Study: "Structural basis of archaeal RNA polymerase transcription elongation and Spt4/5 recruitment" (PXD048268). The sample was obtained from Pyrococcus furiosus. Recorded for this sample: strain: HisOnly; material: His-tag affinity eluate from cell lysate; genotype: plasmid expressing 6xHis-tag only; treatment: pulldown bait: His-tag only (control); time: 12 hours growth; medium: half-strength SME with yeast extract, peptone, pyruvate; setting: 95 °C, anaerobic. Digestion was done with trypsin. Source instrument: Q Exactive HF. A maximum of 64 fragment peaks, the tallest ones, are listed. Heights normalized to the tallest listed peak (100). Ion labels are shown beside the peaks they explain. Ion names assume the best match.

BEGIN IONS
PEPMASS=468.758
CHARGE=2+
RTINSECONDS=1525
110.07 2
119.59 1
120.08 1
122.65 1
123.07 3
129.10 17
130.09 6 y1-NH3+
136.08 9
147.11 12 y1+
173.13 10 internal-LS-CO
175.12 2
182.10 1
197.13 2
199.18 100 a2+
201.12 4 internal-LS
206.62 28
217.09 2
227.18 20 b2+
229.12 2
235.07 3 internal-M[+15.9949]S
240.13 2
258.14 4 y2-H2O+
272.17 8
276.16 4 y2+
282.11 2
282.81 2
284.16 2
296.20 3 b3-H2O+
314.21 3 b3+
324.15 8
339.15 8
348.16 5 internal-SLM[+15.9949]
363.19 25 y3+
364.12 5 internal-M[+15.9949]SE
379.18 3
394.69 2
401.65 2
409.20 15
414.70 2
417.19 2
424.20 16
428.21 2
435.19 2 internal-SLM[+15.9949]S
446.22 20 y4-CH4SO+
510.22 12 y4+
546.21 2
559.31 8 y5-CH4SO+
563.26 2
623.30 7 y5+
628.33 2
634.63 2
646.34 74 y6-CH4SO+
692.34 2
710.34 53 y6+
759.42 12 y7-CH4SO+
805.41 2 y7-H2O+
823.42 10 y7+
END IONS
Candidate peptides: {"LLSLM[+15.9949]SEK": "99%"}
Mods: oxidation on M5 | Elemental formula: C40H73N9O14S | Calculated monoisotopic mass: 935.4998 Da | Cleavages seen: 7 of 7 | Protein's organism: Pyrococcus furiosus | Precursor neutral mass: 935.501 Da